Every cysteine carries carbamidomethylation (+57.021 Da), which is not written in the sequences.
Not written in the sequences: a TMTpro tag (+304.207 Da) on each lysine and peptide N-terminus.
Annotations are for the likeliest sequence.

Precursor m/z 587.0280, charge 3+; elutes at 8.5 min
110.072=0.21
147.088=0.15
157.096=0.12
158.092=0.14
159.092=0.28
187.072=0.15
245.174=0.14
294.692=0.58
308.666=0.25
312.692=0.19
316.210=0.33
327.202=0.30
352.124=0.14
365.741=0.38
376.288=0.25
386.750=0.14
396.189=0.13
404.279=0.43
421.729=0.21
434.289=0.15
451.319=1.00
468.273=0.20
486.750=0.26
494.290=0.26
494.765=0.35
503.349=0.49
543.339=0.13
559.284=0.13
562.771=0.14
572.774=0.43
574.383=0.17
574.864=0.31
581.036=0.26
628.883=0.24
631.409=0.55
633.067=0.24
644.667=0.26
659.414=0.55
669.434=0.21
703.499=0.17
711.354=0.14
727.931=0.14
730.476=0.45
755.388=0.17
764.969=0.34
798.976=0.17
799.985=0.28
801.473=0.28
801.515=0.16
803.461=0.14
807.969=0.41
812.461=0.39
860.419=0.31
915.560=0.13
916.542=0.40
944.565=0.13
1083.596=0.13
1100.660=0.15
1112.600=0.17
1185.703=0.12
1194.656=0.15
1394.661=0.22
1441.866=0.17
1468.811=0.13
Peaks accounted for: {"y1": 451.319, "y2++": 294.692, "y3": 659.414, "y4++": 386.750, "y6": 916.542, "b9": 1100.660, "y1-NH3": 434.289, "imm(H)": 110.072}
Proposed peptide: ALGSLPSGLAHK, probability 0.90
Formula: C67[13C]14H137N17[15N]4O21 | Monoisotopic mass: 1758.0649 Da | Mass error: -1.5 ppm | Backbone bonds with an ion: 5 of 11 | Protein: Zinc finger protein 648 (ZNF648, Q5T619) | Protein positions: 122-133 | Organism: Homo sapiens | Observed mass: 1758.062 Da | Order not fixed by the main ion series: A1-P6, S7-G8

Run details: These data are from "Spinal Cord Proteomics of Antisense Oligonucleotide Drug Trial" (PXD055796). Species: Homo sapiens. Urea lysis, LysC/trypsin digestion, HLB desalting, TMT labelling with a pooled internal standard per batch, high-pH reversed-phase offline fractionation, nano C18 180-min gradient, data-dependent HCD MS/MS on Orbitrap Astral. The digestion used trypsin. Instrument: Orbitrap Astral, HCD.